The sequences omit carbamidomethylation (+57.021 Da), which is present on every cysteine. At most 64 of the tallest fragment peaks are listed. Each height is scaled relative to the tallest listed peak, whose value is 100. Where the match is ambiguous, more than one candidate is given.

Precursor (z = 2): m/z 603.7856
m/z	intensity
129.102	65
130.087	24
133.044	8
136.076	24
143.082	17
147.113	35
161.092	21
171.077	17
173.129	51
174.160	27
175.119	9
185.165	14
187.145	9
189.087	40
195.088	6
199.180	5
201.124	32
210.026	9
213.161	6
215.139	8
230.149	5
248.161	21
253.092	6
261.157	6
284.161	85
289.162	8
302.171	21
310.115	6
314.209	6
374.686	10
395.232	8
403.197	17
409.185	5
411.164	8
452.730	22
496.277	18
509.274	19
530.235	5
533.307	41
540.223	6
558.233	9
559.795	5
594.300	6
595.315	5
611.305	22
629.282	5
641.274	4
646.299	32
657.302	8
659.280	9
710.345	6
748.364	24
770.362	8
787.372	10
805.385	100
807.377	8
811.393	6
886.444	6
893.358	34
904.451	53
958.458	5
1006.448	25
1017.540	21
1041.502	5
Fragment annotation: {"175.119": "y1 +R", "289.162": "y2 +N", "646.299": "y5 +PME", "893.358": "y7 +SC", "1006.448": "y8 +L", "201.124": "b2 +SI", "314.209": "b3 +L", "173.129": "a2", "133.044": "immonium C(cam)"}
Possible sequences:
1) SILSCPMENR (confidence 98%)
PTMs: only the fixed ones
Theoretical neutral mass: 1205.5533 Da
Error: +2.8 ppm
Share of listed intensity explained: 18%
Backbone bonds with an ion: 5 of 9
Precursor neutral mass: 1205.557 Da
Residues whose order the peaks leave open: S1-I2, S4-C5, P6-E8

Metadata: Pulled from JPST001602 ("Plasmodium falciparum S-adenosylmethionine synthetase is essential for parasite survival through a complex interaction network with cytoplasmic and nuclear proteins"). The sample: organism: Plasmodium falciparum; strain: NF54; extract: streptavidin pull-down of biotinylated proteins; method: nanoLC-MS/MS Orbitrap Exploris 480 DDA positive mode. Digestion enzyme: trypsin. The data were collected using HCD fragmentation.